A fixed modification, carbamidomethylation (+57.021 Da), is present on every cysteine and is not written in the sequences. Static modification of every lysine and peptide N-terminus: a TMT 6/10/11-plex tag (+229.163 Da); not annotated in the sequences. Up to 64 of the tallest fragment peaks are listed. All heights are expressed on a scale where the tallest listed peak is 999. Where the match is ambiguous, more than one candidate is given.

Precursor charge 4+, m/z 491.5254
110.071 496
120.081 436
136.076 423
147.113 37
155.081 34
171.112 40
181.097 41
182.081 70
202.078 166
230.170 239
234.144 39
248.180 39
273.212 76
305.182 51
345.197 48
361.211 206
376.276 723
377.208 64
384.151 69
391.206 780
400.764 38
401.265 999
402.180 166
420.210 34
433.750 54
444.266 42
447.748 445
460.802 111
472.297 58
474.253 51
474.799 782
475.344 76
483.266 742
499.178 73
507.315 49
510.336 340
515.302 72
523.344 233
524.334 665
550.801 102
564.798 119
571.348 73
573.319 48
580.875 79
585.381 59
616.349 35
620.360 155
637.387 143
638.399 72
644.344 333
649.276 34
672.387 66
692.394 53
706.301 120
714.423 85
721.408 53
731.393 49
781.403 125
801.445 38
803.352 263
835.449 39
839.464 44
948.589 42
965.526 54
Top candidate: DVAEHLAYPTNFK
Estimated probability: 90%
Chemical formula: C85[13C]8H141N19[15N]2O25
Assigned peaks: b5 2+ at 391.206 | b7 2+ at 483.266 | y1 at 376.276 | immonium H at 110.071 | b6 2+ at 447.748 | immonium F at 120.081 | immonium Y at 136.076 | b4 at 644.344 | cleaved tag at 230.170 | y2 at 523.344 | y4-NH3 2+ at 361.211 | y3-NH3 at 620.360 | y3 at 637.387 | b5 at 781.403 | b8 2+ at 564.798 | b3 at 515.302 | b7 at 965.526 | y4-NH3 at 721.408 | b1 at 345.197 | b2 at 444.266 | int(VA) at 171.112 | a4 at 616.349

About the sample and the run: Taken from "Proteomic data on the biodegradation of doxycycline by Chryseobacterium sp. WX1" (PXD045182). The sample was sourced from Chryseobacterium sp. P567. Sample details: strain: WX1; material: cells; time: 24 h; medium: doxycycline degradation medium. The digestion used trypsin. Fragmentation was carried out by HCD, with Orbitrap Exploris 480 as the instrument.